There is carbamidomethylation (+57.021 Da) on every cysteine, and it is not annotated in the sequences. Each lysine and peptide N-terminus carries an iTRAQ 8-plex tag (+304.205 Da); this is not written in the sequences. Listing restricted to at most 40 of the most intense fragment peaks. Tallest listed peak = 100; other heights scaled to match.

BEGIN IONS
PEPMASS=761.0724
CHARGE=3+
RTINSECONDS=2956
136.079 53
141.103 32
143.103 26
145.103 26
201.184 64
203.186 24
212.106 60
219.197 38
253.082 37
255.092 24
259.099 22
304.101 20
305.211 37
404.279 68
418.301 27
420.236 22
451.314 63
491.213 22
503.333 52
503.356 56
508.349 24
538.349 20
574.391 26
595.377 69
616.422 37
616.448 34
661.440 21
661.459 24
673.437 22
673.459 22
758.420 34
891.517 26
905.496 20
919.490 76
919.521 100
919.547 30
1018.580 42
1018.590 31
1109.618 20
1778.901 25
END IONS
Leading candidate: VVIGMDVAASEFYGSK (very high)
PTMs: only the fixed ones
Formula: C89[13C]14H165N23[15N]2O30S
Calculated mass: 2280.2285 Da
Precursor mass error: -14.5 ppm
Bonds covered: 11 of 15
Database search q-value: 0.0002
Residues the ladder does not order: M5-D6, A8-E11
Ions assigned:
Y immonium: 136.079
cleaved tag: 305.211
b1: 404.279
y1: 451.314
b2: 503.356
y2: 538.349
y3: 595.377
b3: 616.422
b4: 673.459
y4: 758.420
y5: 905.496
b6: 919.521
b7: 1018.590
y14: 1778.901

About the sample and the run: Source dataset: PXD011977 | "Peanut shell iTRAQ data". Sample source (organism): Arachis hypogaea. The sample: run type: fraction series; material: shell; extract: high-pH reversed-phase peptide fraction; itraq channels: mixed treatment conditions. Digest: trypsin. Instrument: TripleTOF 5600.